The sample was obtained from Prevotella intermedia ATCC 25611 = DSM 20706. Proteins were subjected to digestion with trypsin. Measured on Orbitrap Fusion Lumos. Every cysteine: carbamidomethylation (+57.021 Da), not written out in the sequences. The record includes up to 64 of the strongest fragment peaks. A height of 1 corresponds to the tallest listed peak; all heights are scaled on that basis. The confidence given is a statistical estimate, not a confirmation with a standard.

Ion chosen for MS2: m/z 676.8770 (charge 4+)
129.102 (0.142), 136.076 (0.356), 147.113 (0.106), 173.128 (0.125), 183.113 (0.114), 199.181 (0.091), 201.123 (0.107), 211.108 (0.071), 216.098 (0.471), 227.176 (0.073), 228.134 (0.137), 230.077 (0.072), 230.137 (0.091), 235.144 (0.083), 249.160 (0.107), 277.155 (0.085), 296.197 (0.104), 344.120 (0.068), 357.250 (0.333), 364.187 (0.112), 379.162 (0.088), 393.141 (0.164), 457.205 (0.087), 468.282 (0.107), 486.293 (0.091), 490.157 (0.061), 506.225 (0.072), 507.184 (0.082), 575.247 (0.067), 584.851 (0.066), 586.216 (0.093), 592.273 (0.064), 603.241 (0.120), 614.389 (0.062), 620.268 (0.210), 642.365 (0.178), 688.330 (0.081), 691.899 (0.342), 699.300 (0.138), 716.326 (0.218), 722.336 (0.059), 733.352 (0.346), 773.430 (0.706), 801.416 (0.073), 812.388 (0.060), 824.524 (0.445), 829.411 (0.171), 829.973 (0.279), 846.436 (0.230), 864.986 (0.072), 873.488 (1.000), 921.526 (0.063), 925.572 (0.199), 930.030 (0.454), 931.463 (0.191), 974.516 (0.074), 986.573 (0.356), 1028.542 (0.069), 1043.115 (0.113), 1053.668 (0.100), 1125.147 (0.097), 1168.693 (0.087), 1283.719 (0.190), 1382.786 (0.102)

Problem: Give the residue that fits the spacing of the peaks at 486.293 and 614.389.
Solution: Delta = 128.096; match: lysine (K) (residue mass 128.095).

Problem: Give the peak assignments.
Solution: y1-18 129.102; imm. Y 136.076; y1 147.113; int. IS-28 173.128; int. IS-18 183.113; int. IL-28 199.181; int. IS 201.123; b2-17 211.108; int. IL 227.176; b2 228.134; int. ND 230.077; int. YI-28 249.160; int. YI 277.155; int. NND 344.120; y3 357.250; int. SLY 364.187; int. NDY 393.141; b4 457.205; y4-18 468.282; y4 486.293; int. NDYI 506.225; int. NNDY 507.184; y10(2+) 584.851; a5 592.273; b5-17 603.241; y5 614.389; b5 620.268; y11(2+) 642.365; y12(2+) 691.899; b6-17 716.326; b6 733.352; y13(2+) 773.430; y7 824.524; b7-17 829.411; y14(2+) 829.973; b7 846.436; y15(2+) 873.488; y8 925.572; y16(2+) 930.030; y17(2+) 986.573; b9-18 1028.542; y18(2+) 1043.115; y9 1053.668; y10 1168.693; y11 1283.719; y12 1382.786

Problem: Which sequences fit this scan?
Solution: LNNDYILISLYVDDKTPLKEPIK, high, 99%

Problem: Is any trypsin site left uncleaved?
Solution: Cleavage was missed after K15 and K19, for a total of 2.

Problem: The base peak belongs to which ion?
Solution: You are looking at y15(2+) at m/z 873.488, which corresponds to the last 15 residues (SLYVDDKTPLKEPIK), charge 2+.

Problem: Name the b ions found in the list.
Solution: b2, b4, b5, b6 and b7.

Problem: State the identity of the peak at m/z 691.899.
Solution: The ion observed at m/z 691.899 is y12(2+). It represents the last 12 residues (VDDKTPLKEPIK), charge 2+.